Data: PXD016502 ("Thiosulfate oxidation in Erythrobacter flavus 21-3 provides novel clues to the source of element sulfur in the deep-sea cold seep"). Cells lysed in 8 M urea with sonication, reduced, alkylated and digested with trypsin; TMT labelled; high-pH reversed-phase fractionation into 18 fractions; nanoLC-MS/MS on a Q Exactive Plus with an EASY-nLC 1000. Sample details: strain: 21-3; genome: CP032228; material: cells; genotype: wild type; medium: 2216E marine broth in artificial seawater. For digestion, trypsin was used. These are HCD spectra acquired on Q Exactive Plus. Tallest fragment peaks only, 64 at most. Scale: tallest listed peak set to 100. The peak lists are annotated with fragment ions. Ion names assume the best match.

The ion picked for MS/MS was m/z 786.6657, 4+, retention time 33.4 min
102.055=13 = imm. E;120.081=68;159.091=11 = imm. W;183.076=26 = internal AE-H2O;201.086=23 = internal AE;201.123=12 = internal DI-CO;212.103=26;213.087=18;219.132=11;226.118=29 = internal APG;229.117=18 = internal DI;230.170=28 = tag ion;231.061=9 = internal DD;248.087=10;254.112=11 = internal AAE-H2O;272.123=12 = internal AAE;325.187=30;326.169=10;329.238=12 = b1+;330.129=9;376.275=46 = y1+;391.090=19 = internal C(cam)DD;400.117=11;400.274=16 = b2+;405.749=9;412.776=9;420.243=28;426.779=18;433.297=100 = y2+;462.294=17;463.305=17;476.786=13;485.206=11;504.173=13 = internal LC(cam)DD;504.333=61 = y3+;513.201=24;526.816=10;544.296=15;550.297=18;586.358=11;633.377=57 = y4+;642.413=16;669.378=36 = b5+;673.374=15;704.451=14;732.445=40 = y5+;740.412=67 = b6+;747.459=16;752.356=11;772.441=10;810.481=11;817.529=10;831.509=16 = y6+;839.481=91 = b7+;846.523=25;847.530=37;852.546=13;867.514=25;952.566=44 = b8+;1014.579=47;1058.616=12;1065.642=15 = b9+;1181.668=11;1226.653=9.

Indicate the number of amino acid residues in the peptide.
26 residues.

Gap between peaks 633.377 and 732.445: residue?
Gap 99.068: valine (V), residue mass 99.068.

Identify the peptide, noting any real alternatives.
(tmt)-VAPGDAVILC(cam)DDITGEWAAEVVEAGK(tmt)
Certainty: near certain

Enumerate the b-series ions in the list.
b1, b2, b5, b6, b7, b8 and b9.

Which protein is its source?
Ribosomal RNA small subunit methyltransferase E (D0Y83_08160, A0A3T1CHJ4), residues 43 to 68.

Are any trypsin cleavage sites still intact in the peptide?
Zero.

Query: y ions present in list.
y1, y2, y3, y4, y5 and y6.